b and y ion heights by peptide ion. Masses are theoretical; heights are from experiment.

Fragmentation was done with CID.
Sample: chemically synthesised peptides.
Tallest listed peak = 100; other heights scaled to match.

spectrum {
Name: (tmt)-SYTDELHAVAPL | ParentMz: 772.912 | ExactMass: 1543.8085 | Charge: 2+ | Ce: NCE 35
# m/z	RA	ion
229.155	1.0	y2+
300.192	1.0	y3+
538.267	13.0	b7++
573.785	36.0	b8++
623.319	44.0	b9++
658.838	100.0	b10++
696.340	3.0	b4+
707.364	2.0	b11++
825.383	3.0	b5+
938.467	4.0	b6+
1075.526	2.0	b7+
1146.563	1.0	b8+
1245.631	3.0	b9+
1316.668	4.0	b10+
}

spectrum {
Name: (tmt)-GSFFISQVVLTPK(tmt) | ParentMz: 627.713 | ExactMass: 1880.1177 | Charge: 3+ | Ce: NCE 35
# m/z	RA	ion
376.276	10.7	y1+
473.328	100.0	y2+
521.292	3.6	b3+
574.376	30.4	y3+
607.390	5.4	y9++
668.361	5.4	b4+
687.460	16.1	y4+
781.445	7.1	b5+
786.529	7.1	y5+
996.535	3.6	b7+
1095.604	1.8	b8+
1194.672	3.6	b9+
}

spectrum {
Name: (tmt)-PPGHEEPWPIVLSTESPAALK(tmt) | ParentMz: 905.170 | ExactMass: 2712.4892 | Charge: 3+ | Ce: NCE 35
# m/z	RA	ion
309.682	2.0	b4++
364.747	2.0	y5++
376.276	19.0	y1+
438.724	2.0	b6++
481.297	1.0	b3+
487.251	3.0	b7++
489.360	13.0	y2+
560.397	7.0	y3+
566.824	6.0	y9++
580.290	15.0	b8++
618.356	18.0	b4+
623.366	4.0	y10++
628.817	9.0	b9++
631.434	7.0	y4+
672.900	16.0	y11++
685.359	36.0	b10++
728.487	93.0	y5+
729.442	28.0	y12++
734.893	85.0	b11++
747.399	17.0	b5+
777.969	9.0	y13++
791.435	72.0	b12++
815.519	65.0	y6+
834.951	15.0	b13++
871.008	6.0	y14++
876.441	55.0	b6+
885.475	11.0	b14++
919.535	2.0	y15++
944.561	23.0	y7+
949.996	54.0	b15++
973.494	5.0	b7+
984.056	4.0	y16++
993.512	100.0	b16++
1042.039	3.0	b17++
1045.609	22.0	y8+
1048.578	3.0	y17++
1077.557	12.0	b18++
1113.076	15.0	b19++
1117.107	2.0	y18++
1132.641	30.0	y9+
1159.573	25.0	b8+
1169.618	28.0	b20++
1194.144	19.0	y20++
1245.725	14.0	y10+
1344.794	4.0	y11+
1369.710	5.0	b10+
1468.779	3.0	b11+
1554.930	2.0	y13+
1581.863	2.0	b12+
}

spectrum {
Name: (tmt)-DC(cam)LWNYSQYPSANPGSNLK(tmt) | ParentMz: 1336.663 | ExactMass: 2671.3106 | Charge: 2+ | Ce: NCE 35
# m/z	RA	ion
376.276	2.0	y1+
489.360	4.0	y2+
505.228	6.0	b2+
603.403	5.0	y3+
618.312	10.0	b3+
690.435	5.0	y4+
747.456	5.0	y5+
804.391	14.0	b4+
844.509	66.0	y6+
918.434	25.0	b5+
958.552	21.0	y7+
1029.589	8.0	y8+
1081.497	27.0	b6+
1116.621	6.0	y9+
1168.529	15.0	b7+
1213.674	100.0	y10+
1296.588	31.0	b8+
1376.737	26.0	y11+
1459.651	58.0	b9+
1504.796	4.0	y12+
1556.704	2.0	b10+
1591.828	16.0	y13+
1643.736	3.0	b11+
1714.773	6.0	b12+
1754.891	6.0	y14+
1828.816	18.0	b13+
1868.934	6.0	y15+
}

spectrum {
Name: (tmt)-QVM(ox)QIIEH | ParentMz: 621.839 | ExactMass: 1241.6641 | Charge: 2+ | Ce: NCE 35
# m/z	RA	ion
285.119	24.0	y2+
358.229	6.0	b1+
398.203	19.0	y3+
457.297	8.0	b2+
511.287	4.0	y4+
604.333	16.0	b3+
639.346	1.0	y5+
732.391	26.0	b4+
786.381	2.0	y6+
845.475	53.0	b5+
885.450	3.0	y7+
958.559	76.0	b6+
1087.602	100.0	b7+
}

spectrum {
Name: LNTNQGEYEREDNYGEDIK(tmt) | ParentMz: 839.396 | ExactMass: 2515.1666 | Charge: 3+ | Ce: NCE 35
# m/z	RA	ion
329.182	2.0	b3+
376.276	44.0	y1+
443.225	2.0	b4+
477.261	4.0	y6++
489.360	40.0	y2+
534.282	3.0	y7++
571.283	6.0	b5+
591.796	1.0	y8++
603.281	4.0	b10++
604.387	52.0	y3+
628.305	2.0	b6+
656.317	1.0	y9++
667.802	2.0	b11++
725.316	11.0	b12++
733.429	26.0	y4+
734.367	37.0	y10++
757.348	16.0	b7+
782.337	11.0	b13++
790.451	94.0	y5+
798.889	21.0	y11++
863.869	9.0	b14++
880.420	50.0	y12++
892.380	10.0	b15++
920.411	2.0	b8+
944.942	14.0	y13++
953.514	14.0	y6+
956.901	21.0	b16++
973.452	100.0	y14++
1014.414	29.0	b17++
1037.482	31.0	y15++
1049.453	4.0	b9+
1067.557	11.0	y7+
1070.956	16.0	b18++
1094.503	34.0	y16++
1145.027	48.0	y17++
1182.584	4.0	y8+
1205.555	3.0	b10+
1334.597	1.0	b11+
1449.624	4.0	b12+
1563.667	2.0	b13+
}

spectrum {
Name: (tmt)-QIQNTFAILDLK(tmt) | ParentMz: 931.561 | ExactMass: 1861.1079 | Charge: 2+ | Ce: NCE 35
# m/z	RA	ion
358.229	24.0	b1+
376.276	18.0	y1+
471.313	18.0	b2+
489.360	100.0	y2+
599.371	18.0	b3+
604.387	21.0	y3+
696.408	1.0	y10++
713.414	18.0	b4+
717.471	30.0	y4+
752.950	1.0	y11++
814.462	17.0	b5+
830.555	18.0	y5+
901.592	22.0	y6+
961.530	20.0	b6+
1032.568	36.0	b7+
1048.660	20.0	y7+
1145.652	37.0	b8+
1149.708	15.0	y8+
1258.736	18.0	b9+
1263.751	19.0	y9+
1373.763	83.0	b10+
1391.810	18.0	y10+
1486.847	11.0	b11+
1504.894	20.0	y11+
}

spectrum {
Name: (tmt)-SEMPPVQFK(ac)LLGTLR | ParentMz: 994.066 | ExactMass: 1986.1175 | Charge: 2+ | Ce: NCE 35
# m/z	RA	ion
317.202	11.0	b1+
389.251	1.0	y3+
421.777	2.0	y7++
446.245	100.0	b2+
559.356	10.0	y5+
577.285	69.0	b3+
657.401	3.0	y11++
658.350	7.0	b9++
672.440	8.0	y6+
674.338	10.0	b4+
705.927	14.0	y12++
771.391	4.0	b5+
799.944	2.0	b12++
835.969	2.0	y14++
842.546	15.0	y7+
850.468	2.0	b13++
870.459	12.0	b6+
998.518	4.0	b7+
1117.673	13.0	y9+
1145.586	5.0	b8+
1216.741	3.0	y10+
1313.794	14.0	y11+
1315.692	23.0	b9+
1410.847	69.0	y12+
1428.776	4.0	b10+
1541.887	10.0	y13+
1670.930	2.0	y14+
1813.013	3.0	b14+
}

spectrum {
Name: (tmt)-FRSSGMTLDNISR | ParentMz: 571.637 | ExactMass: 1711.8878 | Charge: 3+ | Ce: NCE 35
# m/z	RA	ion
175.119	6.0	y1+
188.121	1.0	y3++
245.143	1.0	y4++
262.151	2.0	y2+
267.173	3.0	b2++
354.206	3.0	b4++
359.198	1.0	y6++
375.235	2.0	y3+
377.239	7.0	b1+
382.716	3.0	b5++
409.722	1.0	y7++
448.237	4.0	b6++
475.242	3.0	y8++
489.278	56.0	y4+
498.760	7.0	b7++
503.753	2.0	y9++
533.340	17.0	b2+
547.269	4.0	y10++
555.302	20.0	b8++
590.785	2.0	y11++
604.305	17.0	y5+
612.816	100.0	b9++
620.372	1.0	b3+
668.836	1.0	y12++
669.837	35.0	b10++
707.404	1.0	b4+
717.389	9.0	y6+
726.379	14.0	b11++
769.895	17.0	b12++
818.437	8.0	y7+
996.513	2.0	b7+
1093.531	1.0	y10+
1180.563	1.0	y11+
}

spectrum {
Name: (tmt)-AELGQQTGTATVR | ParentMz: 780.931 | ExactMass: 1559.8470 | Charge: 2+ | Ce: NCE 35
# m/z	RA	ion
274.187	4.0	y2+
301.207	30.0	b1+
302.674	2.0	y6++
353.198	1.0	y7++
375.235	5.0	y3+
430.250	100.0	b2+
446.272	6.0	y4+
481.257	1.0	y9++
543.334	49.0	b3+
547.320	5.0	y5+
600.355	30.0	b4+
604.341	26.0	y6+
705.389	28.0	y7+
728.414	47.0	b5+
833.448	27.0	y8+
856.473	48.0	b6+
957.520	28.0	b7+
961.506	18.0	y9+
1014.542	13.0	b8+
1018.528	98.0	y10+
1115.589	18.0	b9+
1131.612	77.0	y11+
1186.627	16.0	b10+
1260.654	41.0	y12+
1287.674	15.0	b11+
1386.743	19.0	b12+
}

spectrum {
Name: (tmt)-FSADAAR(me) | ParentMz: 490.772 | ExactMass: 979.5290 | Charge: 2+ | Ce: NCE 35
# m/z	RA	ion
189.135	23.0	y1+
223.622	1.0	y4++
260.172	3.0	y2+
302.656	5.0	y6++
331.209	81.0	y3+
377.239	12.0	b1+
446.236	5.0	y4+
464.271	7.0	b2+
517.273	2.0	y5+
535.308	3.0	b3+
604.305	12.0	y6+
650.335	100.0	b4+
721.372	14.0	b5+
792.409	39.0	b6+
}

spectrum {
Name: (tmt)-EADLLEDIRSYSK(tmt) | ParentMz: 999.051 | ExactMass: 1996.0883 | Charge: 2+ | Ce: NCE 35
# m/z	RA	ion
359.213	10.0	b1+
376.276	6.0	y1+
430.250	5.0	b2+
463.308	5.0	y2+
491.798	12.0	y6++
545.277	38.0	b3+
549.311	3.0	y7++
626.371	4.0	y3+
642.854	2.0	b9++
658.361	12.0	b4+
670.375	2.0	y9++
686.370	2.0	b10++
713.403	12.0	y4+
726.917	68.0	y10++
771.445	13.0	b5+
784.430	4.0	y11++
811.417	3.0	b12++
819.949	32.0	y12++
869.504	6.0	y5+
900.488	13.0	b6+
982.588	100.0	y6+
}